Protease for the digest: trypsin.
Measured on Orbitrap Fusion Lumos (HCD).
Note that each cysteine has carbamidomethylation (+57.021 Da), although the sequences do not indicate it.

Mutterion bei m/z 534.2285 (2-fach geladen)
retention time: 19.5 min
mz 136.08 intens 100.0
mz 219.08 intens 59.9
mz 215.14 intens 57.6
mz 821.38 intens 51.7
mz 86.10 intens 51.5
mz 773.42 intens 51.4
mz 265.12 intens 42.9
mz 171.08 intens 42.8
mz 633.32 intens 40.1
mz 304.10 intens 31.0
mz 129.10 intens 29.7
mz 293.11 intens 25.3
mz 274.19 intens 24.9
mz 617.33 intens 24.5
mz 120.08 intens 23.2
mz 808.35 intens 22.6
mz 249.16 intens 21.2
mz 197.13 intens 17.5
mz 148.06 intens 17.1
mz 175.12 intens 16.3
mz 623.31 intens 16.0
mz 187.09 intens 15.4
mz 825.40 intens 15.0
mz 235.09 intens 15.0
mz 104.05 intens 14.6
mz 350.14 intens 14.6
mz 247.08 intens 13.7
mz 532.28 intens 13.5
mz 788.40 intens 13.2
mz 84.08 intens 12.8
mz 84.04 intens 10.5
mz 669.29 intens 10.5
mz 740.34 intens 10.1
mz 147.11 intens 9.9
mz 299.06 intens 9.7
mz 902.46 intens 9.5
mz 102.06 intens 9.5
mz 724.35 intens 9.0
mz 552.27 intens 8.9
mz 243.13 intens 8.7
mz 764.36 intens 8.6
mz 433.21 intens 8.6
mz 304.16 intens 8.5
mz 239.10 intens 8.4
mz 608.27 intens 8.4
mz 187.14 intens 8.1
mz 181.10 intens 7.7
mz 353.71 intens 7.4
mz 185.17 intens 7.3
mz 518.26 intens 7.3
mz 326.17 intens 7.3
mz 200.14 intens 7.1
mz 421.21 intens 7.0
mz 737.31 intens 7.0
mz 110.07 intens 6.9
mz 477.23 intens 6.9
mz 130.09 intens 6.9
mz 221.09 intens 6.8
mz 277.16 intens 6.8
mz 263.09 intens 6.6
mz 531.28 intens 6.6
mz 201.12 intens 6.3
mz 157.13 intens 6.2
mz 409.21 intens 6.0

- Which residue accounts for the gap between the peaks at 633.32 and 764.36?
  A gap of 131.04 fits methionine (M), residue mass 131.04.

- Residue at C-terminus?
  The residue is arginine (R).

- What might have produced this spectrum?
  DMGMTVEER - 99%

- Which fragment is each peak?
  y(1) 175.12; y(2) 304.16; y(3) 433.21; y(4) 532.28; y(5) 633.32; y(6) 764.36; y(7) 821.38; b(2) 247.08; b(3) 304.10; a(2) 219.08; immonium E-H2O 84.04; immonium E 102.06; immonium M 104.05
Likely interfering peptide: YEGVVEDVR (2+, m/z 533.26): y(2) 274.19; b(2) 293.11; b(3) 350.14; y(4) 518.26; y(5) 617.33; y(7) 773.42; y(8) 902.46